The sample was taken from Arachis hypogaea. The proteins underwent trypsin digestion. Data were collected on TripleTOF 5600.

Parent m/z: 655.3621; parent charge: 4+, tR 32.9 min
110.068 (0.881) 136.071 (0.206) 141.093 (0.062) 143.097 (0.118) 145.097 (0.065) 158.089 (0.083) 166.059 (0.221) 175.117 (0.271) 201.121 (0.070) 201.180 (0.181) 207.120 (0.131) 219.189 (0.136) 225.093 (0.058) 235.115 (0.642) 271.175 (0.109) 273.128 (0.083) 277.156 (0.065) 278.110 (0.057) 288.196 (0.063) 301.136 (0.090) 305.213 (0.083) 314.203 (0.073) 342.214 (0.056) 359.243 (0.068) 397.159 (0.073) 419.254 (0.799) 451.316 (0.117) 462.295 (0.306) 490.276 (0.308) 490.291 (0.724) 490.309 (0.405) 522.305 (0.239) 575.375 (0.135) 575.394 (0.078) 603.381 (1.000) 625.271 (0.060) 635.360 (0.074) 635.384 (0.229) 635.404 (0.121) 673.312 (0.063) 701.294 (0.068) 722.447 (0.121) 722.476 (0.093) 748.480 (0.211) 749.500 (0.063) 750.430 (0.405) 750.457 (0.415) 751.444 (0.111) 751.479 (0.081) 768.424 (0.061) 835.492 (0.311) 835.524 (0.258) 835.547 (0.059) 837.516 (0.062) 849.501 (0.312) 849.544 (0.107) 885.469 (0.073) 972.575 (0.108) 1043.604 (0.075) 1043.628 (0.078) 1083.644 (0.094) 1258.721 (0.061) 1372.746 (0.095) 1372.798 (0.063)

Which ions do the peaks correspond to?
175.12 -> y1; 271.18 -> y2-NH3; 277.16 -> internal-IY; 305.21 -> tag ion; 342.21 -> y3-NH3; 359.24 -> y3; 419.25 -> b1; 462.30 -> a2; 490.29 -> b2; 522.31 -> y4; 575.38 -> a3; 603.38 -> b3; 635.38 -> y5; 748.48 -> y6; 750.46 -> b4; 835.49 -> y7; 849.50 -> b5; 885.47 -> y15 2+; 972.58 -> y8; 1043.60 -> y9; 1083.64 -> b7; 1258.72 -> y11; 1372.75 -> y12

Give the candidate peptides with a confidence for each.
(itraq8)-NALFVPHYNTNAHSIIYALR
Confidence in the match: 0.99

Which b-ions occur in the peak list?
b1, b2, b3, b4, b5 and b7.

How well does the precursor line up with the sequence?
A theoretical m/z of 655.3591 puts the error at +4.6 ppm.

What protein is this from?
Cupin type-1 domain-containing protein (Ahy_B06g081740, A0A444YLX0), residues 443 to 462 (other genes whose proteins hold it: 12).

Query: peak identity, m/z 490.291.
m/z: 490.291 | Ion: b2 | Description: the first 2 residues (NA), charge 1+